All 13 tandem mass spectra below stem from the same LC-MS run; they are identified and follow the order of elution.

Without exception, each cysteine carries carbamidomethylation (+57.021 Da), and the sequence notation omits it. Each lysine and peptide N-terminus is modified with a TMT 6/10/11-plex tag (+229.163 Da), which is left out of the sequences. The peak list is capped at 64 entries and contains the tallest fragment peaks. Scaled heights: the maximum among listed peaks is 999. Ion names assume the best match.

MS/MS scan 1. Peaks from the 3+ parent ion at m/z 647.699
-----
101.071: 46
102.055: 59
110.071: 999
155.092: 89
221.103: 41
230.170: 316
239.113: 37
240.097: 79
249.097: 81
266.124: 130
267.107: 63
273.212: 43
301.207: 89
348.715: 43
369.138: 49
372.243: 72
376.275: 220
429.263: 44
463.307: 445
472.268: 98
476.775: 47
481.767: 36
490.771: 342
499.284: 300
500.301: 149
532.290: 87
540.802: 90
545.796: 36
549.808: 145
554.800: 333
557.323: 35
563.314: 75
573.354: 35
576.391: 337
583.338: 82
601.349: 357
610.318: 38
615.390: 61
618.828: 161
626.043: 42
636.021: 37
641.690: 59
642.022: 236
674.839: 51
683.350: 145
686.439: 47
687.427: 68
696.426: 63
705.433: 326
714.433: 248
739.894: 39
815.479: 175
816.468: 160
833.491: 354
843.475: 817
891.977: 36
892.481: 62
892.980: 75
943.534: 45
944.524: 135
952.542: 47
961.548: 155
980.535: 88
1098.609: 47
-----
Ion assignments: y1 +K = 376.275 | y2 +S = 463.307 | y3 +L = 576.391 | y4 +E = 705.433 | y5 +Q = 833.491 | y6 +Q = 961.548 | y7 +H = 1098.609 | y7++ = 549.808 | b1 +A = 301.207 | b2 +A = 372.243 | b3 +G = 429.263 | b4 +A = 500.301 | b5 +T = 601.349 | b6 +L = 714.433 | b7 +E = 843.475 | b8 +H = 980.535 | b8++ = 490.771 | b9++ +Q = 554.800 | b10++ +Q = 618.828 | b11++ +E = 683.350 | b12++ +L = 739.894 | y4-H2O = 687.427 | y5-H2O = 815.479 | y5-NH3 = 816.468 | y6-H2O = 943.534 | y6-NH3 = 944.524 | y6-H2O++ = 472.268 | y7-H2O++ = 540.802 | b5-H2O = 583.338 | b6-H2O = 696.426 | b8-H2O++ = 481.767 | b9-H2O++ = 545.796 | b10-NH3++ = 610.318 | b11-NH3++ = 674.839 | a1 = 273.212 | a5 = 573.354 | a6 = 686.439 | a8 = 952.542 | precursor-H2O+++ = 641.690 | precursor-NH3+++ = 642.022 | EH-CO internal = 239.113 | EH-H2O internal = 249.097 | HQ internal = 266.124 | EH internal = 267.107 | immonium Q = 101.071 | immonium E = 102.055 | immonium H = 110.071 | whole tag = 230.170
ID: AAGATLEHQQELSK [0.99]

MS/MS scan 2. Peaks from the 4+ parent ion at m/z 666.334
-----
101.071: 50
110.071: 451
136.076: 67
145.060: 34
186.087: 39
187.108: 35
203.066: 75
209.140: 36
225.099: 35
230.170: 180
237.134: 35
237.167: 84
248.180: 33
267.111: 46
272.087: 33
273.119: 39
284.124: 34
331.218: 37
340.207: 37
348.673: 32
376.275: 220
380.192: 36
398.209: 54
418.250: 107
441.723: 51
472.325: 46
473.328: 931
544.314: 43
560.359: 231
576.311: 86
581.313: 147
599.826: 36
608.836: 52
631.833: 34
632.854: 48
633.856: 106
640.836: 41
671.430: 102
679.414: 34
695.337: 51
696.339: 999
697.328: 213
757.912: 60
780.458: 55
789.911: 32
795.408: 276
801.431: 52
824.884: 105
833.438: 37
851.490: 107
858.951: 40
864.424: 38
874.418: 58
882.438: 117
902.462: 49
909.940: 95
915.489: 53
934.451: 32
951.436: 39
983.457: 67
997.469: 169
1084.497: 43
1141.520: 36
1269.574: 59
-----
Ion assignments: y1 +K = 376.275 | y2 +P = 473.328 | y2++ = 237.167 | y3 +S = 560.359 | y6 +AM[Oxidation]H = 915.489 | y8++ +HV = 576.311 | y9++ +E = 640.836 | y12++ +GQL = 789.911 | y13++ +S = 833.438 | b1 +T = 331.218 | b2 +S = 418.250 | b3 +Y = 581.313 | b4 +D = 696.339 | b5 +V = 795.408 | b6 +S = 882.438 | b7 +D = 997.469 | b8 +S = 1084.497 | b9 +G = 1141.520 | b10 +Q = 1269.574 | b13++ +LEH = 824.884 | b14++ +V = 874.418 | b15++ +A = 909.940 | b16++ +M[Oxidation] = 983.457 | y4-H2O = 679.414 | y4-H2O++ = 340.207 | y5-CH4SO = 780.458 | y6-CH4SO = 851.490 | y8-CH4SO++ = 544.314 | y9-CH4SO++ = 608.836 | y9-H2O++ = 631.833 | y12-CH4SO++ = 757.912 | y13-CH4SO++ = 801.431 | b6-H2O = 864.424 | SG internal = 145.060 | GQ internal = 186.087 | VS internal = 187.108 | SD internal = 203.066 | HV-CO internal = 209.140 | HS internal = 225.099 | HV internal = 237.134 | EH internal = 267.111 | SGQ internal = 273.119 | LEH internal = 380.192 | immonium Q = 101.071 | immonium H = 110.071 | immonium Y = 136.076 | whole tag = 230.170
ID: TSYDVSDSGQLEHVAM[Oxidation]HSPK [0.99]

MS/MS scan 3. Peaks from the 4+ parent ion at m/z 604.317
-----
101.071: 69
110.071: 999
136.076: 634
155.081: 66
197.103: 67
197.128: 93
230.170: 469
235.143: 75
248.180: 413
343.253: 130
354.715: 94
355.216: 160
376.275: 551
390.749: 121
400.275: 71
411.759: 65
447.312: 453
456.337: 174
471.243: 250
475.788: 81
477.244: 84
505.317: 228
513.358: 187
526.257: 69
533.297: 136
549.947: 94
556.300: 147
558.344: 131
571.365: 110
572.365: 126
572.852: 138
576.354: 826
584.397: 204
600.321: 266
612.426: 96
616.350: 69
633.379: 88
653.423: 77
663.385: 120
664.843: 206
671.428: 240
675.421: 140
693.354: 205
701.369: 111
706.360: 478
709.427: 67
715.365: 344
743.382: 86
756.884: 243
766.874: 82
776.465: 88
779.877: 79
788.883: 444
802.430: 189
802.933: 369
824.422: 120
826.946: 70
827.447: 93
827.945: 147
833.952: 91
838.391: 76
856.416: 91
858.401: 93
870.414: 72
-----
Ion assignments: y1 +K = 376.275 | y2 +A = 447.312 | y3 +E = 576.354 | y4 +V = 675.421 | b2 +AV = 400.275 | b3 +I = 513.358 | b8++ = 600.321 | b9++ +E = 664.843 | b10++ +T = 715.365 | b10+++ = 477.244 | b11++ +M[Oxidation] = 788.883 | b11+++ = 526.257 | b12++ +Y = 870.414 | y3-H2O = 558.344 | b10-H2O++ = 706.360 | b11-H2O++ = 779.877 | immonium H = 110.071 | immonium Y = 136.076 | whole tag = 230.170
ID: AVIHYRDDETM[Oxidation]YVEAK [0.99]

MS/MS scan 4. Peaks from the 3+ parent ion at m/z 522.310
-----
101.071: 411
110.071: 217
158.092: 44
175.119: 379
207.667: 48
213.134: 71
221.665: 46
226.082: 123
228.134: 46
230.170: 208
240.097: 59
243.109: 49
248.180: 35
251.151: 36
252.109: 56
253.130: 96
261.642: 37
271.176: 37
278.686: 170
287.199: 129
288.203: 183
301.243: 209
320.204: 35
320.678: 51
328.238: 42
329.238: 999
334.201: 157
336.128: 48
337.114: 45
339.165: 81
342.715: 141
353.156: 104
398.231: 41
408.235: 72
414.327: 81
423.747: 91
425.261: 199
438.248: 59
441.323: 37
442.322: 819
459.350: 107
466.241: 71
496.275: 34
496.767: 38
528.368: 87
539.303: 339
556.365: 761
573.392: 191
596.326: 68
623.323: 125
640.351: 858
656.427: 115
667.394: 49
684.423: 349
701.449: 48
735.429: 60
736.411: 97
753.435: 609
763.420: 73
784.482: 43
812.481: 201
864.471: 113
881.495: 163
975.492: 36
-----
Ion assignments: y1 +R = 175.119 | y2 +I = 288.203 | y3 +H = 425.261 | y3++ = 213.134 | y4 +N = 539.303 | y5 +T = 640.351 | y5++ = 320.678 | y6 +L = 753.435 | y7 +Q = 881.495 | b1 +V = 329.238 | b2 +L = 442.322 | b3 +N = 556.365 | b4 +Q = 684.423 | b5 +Q = 812.481 | y1-NH3 = 158.092 | y2-NH3 = 271.176 | y3-NH3 = 408.235 | y4-NH3++ = 261.642 | y5-NH3 = 623.323 | y6-H2O = 735.429 | y6-NH3 = 736.411 | y7-NH3 = 864.471 | y8-H2O++ = 496.275 | y8-NH3++ = 496.767 | b4-NH3 = 667.394 | a1 = 301.243 | a2 = 414.327 | a3 = 528.368 | a4 = 656.427 | a5 = 784.482 | LN internal = 228.134 | NQ internal = 243.109 | HI internal = 251.151 | NH internal = 252.109 | TNH internal = 353.156 | LTNH internal = 466.241 | immonium Q = 101.071 | immonium H = 110.071 | whole tag = 230.170
ID: VLNQQLTNHIR [0.99]

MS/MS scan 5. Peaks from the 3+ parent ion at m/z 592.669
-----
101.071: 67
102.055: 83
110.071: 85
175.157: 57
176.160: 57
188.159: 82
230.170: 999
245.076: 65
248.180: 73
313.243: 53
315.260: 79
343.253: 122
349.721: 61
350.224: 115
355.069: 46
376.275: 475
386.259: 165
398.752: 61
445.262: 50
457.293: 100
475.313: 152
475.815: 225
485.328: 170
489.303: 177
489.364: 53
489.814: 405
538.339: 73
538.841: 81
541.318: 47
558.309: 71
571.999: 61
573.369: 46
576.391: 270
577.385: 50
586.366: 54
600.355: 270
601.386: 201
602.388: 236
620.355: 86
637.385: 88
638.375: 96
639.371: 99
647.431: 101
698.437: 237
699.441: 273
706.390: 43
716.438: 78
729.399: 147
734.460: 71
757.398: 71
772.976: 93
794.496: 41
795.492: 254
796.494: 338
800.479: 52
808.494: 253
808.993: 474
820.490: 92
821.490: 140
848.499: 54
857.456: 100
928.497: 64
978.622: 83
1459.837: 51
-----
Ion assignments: y1 +K = 376.275 | y2 +L = 489.364 | y3 +S = 576.391 | y4 +A = 647.431 | y5 +S = 734.460 | y6 +N = 848.499 | b2 +GV = 386.259 | b3 +V = 485.328 | b4 +D = 600.355 | b5 +E = 729.399 | b6 +Q = 857.456 | b7 +A = 928.497 | immonium Q = 101.071 | immonium E = 102.055 | whole tag = 230.170
ID: GVVDEQANSASLK [0.99]

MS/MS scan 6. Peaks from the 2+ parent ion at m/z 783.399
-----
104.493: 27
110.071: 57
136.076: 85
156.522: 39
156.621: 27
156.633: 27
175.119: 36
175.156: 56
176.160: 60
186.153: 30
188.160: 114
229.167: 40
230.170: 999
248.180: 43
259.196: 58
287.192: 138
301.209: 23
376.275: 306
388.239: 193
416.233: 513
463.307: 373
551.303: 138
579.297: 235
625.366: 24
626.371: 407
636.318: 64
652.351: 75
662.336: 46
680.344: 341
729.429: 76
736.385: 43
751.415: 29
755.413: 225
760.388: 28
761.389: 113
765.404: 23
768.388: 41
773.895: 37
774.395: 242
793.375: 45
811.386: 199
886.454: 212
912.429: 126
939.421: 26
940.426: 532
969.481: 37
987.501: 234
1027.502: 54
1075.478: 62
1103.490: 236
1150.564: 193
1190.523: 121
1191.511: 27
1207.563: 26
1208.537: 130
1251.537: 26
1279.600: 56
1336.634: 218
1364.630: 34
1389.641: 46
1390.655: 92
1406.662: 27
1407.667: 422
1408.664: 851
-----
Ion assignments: y1 +K = 376.275 | y2 +S = 463.307 | y3 +Y = 626.371 | y4 +E = 755.413 | y5 +M = 886.454 | y6 +T = 987.501 | y7 +Y = 1150.564 | y8 +E = 1279.600 | b1 +G = 287.192 | b2 +E = 416.233 | b3 +Y = 579.297 | b4 +T = 680.344 | b5 +M = 811.386 | b6 +E = 940.426 | b7 +Y = 1103.490 | b8 +S = 1190.523 | y6-H2O = 969.481 | b4-H2O = 662.336 | b5-H2O = 793.375 | a1 = 259.196 | a2 = 388.239 | a3 = 551.303 | a4 = 652.351 | a6 = 912.429 | precursor-H2O++ = 774.395 | immonium Y = 136.076 | whole tag = 230.170
ID: GEYTMEYSK [0.99]

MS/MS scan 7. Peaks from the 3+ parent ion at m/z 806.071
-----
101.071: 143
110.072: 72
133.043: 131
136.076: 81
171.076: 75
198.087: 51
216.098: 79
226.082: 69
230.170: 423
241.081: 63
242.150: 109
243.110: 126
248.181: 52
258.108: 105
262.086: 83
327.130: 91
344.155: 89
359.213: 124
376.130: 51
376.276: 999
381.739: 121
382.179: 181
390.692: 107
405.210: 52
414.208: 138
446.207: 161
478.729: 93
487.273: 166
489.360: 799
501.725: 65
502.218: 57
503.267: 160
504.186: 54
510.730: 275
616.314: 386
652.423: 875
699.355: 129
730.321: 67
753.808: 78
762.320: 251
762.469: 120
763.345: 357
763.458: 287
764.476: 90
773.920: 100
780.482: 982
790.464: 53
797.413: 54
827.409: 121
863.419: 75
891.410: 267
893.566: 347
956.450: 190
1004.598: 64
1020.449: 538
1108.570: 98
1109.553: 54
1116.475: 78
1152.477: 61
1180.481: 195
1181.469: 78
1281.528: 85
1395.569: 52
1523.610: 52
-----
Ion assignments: y1 +K = 376.276 | y2 +L = 489.360 | y3 +Y = 652.423 | y4 +Q = 780.482 | y5 +I = 893.566 | b1 +E = 359.213 | b2 +Q = 487.273 | b3 +E = 616.314 | b4 +M[Oxidation] = 763.345 | b5 +Q = 891.410 | b6 +E = 1020.449 | b7 +C = 1180.481 | b8 +T = 1281.528 | b9 +N = 1395.569 | y4-H2O = 762.469 | y4-NH3 = 763.458 | y6-NH3 = 1004.598 | b4-CH4SO = 699.355 | b5-CH4SO = 827.409 | b6-CH4SO = 956.450 | TN-H2O internal = 198.087 | TN internal = 216.098 | QI internal = 242.150 | NQ internal = 243.110 | QE internal = 258.108 | CT internal = 262.086 | TNQ internal = 344.155 | CTN internal = 376.130 | IQY internal = 405.210 | CTNQ internal = 504.186 | immonium Q = 101.071 | immonium C(cam) = 133.043 | immonium Y = 136.076 | whole tag = 230.170
ID: EQEM[Oxidation]QECTNQIQYLK [0.99]

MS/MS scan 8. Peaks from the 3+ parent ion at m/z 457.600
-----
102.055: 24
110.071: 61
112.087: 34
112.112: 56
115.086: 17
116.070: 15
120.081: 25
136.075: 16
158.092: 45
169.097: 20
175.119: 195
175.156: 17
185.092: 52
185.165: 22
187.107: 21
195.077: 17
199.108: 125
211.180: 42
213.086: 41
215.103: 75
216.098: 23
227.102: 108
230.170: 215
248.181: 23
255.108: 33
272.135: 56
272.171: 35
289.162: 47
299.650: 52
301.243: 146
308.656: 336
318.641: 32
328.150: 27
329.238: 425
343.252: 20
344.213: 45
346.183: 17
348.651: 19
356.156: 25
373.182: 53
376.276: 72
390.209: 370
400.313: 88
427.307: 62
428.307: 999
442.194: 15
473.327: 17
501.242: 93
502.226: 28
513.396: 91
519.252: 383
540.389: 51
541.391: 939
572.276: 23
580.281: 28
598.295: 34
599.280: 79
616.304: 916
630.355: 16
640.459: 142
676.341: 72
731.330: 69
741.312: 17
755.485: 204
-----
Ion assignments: y1 +R = 175.119 | y2 +N = 289.162 | y3 +T = 390.209 | y4 +E = 519.252 | y5 +P = 616.304 | y5++ = 308.656 | y6 +D = 731.330 | b1 +V = 329.238 | b2 +V = 428.307 | b3 +I = 541.391 | b4 +V = 640.459 | b5 +D = 755.485 | y1-NH3 = 158.092 | y2-NH3 = 272.135 | y3-NH3 = 373.182 | y4-H2O = 501.242 | y4-NH3 = 502.226 | y5-H2O = 598.295 | y5-NH3 = 599.280 | y5-H2O++ = 299.650 | a1 = 301.243 | a2 = 400.313 | a3 = 513.396 | DP-CO internal = 185.092 | VD-CO internal = 187.107 | PE-CO internal = 199.108 | DP internal = 213.086 | VD internal = 215.103 | TN internal = 216.098 | PE internal = 227.102 | PET internal = 328.150 | PETN internal = 442.194 | immonium E = 102.055 | immonium R-NH3 = 112.087 | whole tag = 230.170
ID: VVIVDPETNR [0.99]

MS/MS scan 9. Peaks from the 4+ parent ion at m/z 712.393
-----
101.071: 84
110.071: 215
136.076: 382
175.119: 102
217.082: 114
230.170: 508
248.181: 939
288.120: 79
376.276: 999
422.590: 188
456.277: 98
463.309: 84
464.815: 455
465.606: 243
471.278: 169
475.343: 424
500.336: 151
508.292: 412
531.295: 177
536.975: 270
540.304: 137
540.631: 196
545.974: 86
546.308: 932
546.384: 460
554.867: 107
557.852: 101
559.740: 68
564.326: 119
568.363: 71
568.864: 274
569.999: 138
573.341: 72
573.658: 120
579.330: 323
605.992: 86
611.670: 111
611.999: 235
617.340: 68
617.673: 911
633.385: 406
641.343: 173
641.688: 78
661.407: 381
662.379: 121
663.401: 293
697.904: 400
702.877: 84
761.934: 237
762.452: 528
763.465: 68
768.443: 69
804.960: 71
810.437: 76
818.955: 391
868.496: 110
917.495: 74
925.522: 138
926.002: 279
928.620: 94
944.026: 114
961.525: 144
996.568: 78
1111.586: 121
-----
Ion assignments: y1 +K = 376.276 | y2 +V = 475.343 | y3 +A = 546.384 | y4 +D = 661.407 | y5 +T = 762.452 | y6 +Y = 925.522 | y7 +A = 996.568 | y8 +D = 1111.586 | b4 = 928.620 | b4++ = 464.815 | b5++ +A = 500.336 | b6++ +H = 568.864 | b7++ +E = 633.385 | b7+++ = 422.590 | b8++ +E = 697.904 | b8+++ = 465.606 | b9++ +Q = 761.934 | b9+++ = 508.292 | b10++ +N = 818.955 | b10+++ = 546.308 | b11++ +V = 868.496 | b11+++ = 579.330 | b12++ +D = 926.002 | b12+++ = 617.673 | b13++ +A = 961.525 | b13+++ = 641.343 | b10-NH3++ = 810.437 | b12-NH3++ = 917.495 | TD internal = 217.082 | TDA internal = 288.120 | immonium Q = 101.071 | immonium H = 110.071 | immonium Y = 136.076 | whole tag = 230.170
ID: KLLDAHEEQNVDAYTDAVK [0.99]

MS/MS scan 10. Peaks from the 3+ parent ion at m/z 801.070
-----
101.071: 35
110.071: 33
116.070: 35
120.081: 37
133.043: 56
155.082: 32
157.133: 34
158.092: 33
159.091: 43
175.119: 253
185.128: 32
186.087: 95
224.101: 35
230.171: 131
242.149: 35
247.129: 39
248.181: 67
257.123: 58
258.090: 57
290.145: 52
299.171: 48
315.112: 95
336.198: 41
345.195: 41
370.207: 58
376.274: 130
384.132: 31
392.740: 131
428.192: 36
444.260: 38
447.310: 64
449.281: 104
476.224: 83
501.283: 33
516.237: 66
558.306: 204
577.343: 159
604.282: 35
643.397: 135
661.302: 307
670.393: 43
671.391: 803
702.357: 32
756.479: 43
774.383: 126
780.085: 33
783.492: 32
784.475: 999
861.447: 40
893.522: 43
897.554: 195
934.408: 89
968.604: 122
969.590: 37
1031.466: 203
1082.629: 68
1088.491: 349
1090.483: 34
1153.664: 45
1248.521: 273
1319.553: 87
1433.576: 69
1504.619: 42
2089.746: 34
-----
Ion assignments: y1 +R = 175.119 | y2 +D = 290.145 | y3 +W = 476.224 | y4 +Q = 604.282 | y5 +G = 661.302 | y6 +I = 774.383 | y7 +C = 934.408 | y8 +P = 1031.466 | y8++ = 516.237 | y9 +G = 1088.491 | y10 +C = 1248.521 | y11 +A = 1319.553 | y12 +N = 1433.576 | y13 +A = 1504.619 | b1 +D = 345.195 | b2 +V = 444.260 | b3 +G = 501.283 | b4 +G = 558.306 | b5 +L = 671.391 | b6 +I = 784.475 | b7 +L = 897.554 | b8 +A = 968.604 | b9 +N = 1082.629 | b10 +A = 1153.664 | y1-NH3 = 158.092 | a5 = 643.397 | a6 = 756.479 | GP internal = 155.082 | LA-CO internal = 157.133 | LA internal = 185.128 | AN internal = 186.087 | ANA internal = 257.123 | PC internal = 258.090 | LAN internal = 299.171 | CGP internal = 315.112 | LANA internal = 370.207 | GPCI internal = 428.192 | immonium Q = 101.071 | immonium C(cam) = 133.043 | immonium W = 159.091 | whole tag = 230.171
ID: DVGGLILANACGPCIGQWDR [0.99]

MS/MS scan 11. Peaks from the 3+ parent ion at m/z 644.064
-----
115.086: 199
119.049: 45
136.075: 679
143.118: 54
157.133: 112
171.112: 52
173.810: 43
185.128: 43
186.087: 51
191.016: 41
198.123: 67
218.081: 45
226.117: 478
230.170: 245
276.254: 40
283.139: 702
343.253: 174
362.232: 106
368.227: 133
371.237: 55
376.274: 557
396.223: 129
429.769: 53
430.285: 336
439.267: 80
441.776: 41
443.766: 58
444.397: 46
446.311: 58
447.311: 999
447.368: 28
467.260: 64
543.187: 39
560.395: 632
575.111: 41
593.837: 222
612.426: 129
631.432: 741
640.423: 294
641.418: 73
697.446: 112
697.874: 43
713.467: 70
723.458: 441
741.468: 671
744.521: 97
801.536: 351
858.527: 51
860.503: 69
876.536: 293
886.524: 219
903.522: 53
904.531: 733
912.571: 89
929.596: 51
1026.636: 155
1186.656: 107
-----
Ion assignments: y1 +K = 376.274 | y2 +A = 447.311 | y3 +L = 560.395 | y4 +A = 631.432 | y5 +L = 744.521 | y6 +G = 801.536 | y7 +Q = 929.596 | b1 +L = 343.253 | b2 +S = 430.285 | b4 +PI = 640.423 | b5 +T = 741.468 | b6 +Y = 904.531 | b9 +PQG = 1186.656 | y7-NH3 = 912.571 | b5-H2O = 723.458 | b6-H2O = 886.524 | a4 = 612.426 | a6 = 876.536 | GL-CO internal = 143.118 | LA-CO internal = 157.133 | GL internal = 171.112 | LA internal = 185.128 | QG internal = 186.087 | PQ-CO internal = 198.123 | PQ internal = 226.117 | PQG internal = 283.139 | PQGL internal = 396.223 | PQGLA internal = 467.260 | immonium Y = 136.075 | whole tag = 230.170
ID: LSPITYPQGLALAK [0.99]

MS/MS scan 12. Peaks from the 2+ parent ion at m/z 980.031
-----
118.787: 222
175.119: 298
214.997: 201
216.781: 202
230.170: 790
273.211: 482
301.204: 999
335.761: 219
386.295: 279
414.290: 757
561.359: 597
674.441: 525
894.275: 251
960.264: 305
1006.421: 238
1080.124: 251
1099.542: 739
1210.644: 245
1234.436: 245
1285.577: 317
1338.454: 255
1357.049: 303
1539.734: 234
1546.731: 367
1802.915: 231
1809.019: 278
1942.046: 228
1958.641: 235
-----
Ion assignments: y1 +R = 175.119 | y10 = 1099.542 | b1 +A = 301.204 | b2 +I = 414.290 | b3 +F = 561.359 | b4 +L = 674.441 | a1 = 273.211 | a2 = 386.295 | whole tag = 230.170
ID: AIFLADGNIFTTGFSR [0.90]

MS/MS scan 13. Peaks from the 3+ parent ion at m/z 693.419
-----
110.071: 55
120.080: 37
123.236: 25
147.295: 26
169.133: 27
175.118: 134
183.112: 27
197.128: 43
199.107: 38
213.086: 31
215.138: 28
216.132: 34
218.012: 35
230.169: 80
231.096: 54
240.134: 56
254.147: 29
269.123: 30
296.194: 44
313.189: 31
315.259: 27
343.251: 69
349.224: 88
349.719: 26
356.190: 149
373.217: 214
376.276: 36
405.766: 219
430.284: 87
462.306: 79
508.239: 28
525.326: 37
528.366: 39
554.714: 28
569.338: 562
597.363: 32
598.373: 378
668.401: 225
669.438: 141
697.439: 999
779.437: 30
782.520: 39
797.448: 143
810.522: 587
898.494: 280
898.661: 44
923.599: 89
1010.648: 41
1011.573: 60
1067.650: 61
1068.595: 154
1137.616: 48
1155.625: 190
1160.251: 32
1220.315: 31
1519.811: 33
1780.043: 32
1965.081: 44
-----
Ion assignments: y1 +R = 175.118 | y3 +PT = 373.217 | y5 +PV = 569.338 | y6 +V = 668.401 | y7 +E = 797.448 | y8 +T = 898.494 | y9 +L = 1011.573 | y10 +G = 1068.595 | y11 +S = 1155.625 | b1 +L = 343.251 | b2 +S = 430.284 | b4 +PA = 598.373 | b5 +V = 697.439 | b6 +L = 810.522 | b7 +L = 923.599 | b8 +S = 1010.648 | b9 +G = 1067.650 | y3-NH3 = 356.190 | y7-H2O = 779.437 | y11-H2O = 1137.616 | a1 = 315.259 | VP-CO internal = 169.133 | VP internal = 197.128 | PT internal = 199.107 | TE-H2O internal = 213.086 | LT internal = 215.138 | TE internal = 231.096 | VPV internal = 296.194 | whole tag = 230.169
ID: LSPAVLLSGLTEVPVPTR [0.99]

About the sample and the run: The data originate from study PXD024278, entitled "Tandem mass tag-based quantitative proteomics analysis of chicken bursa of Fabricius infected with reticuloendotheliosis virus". Organism(s): Gallus gallus. The study examines how reticuloendotheliosis virus infection changes the proteome of the chicken bursa of Fabricius over time. Uninfected control chickens were compared with chickens 7, 14, 21 and 28 days after intraperitoneal infection, three chickens per group, using TMT labelling with all groups pooled in each multiplexed set. Recorded for this sample: strain: specific-pathogen-free chicken; material: bursa of Fabricius; fraction: 8. Protein cleavage by trypsin. Instrument used: Q Exactive Plus. Fragmentation used: HCD.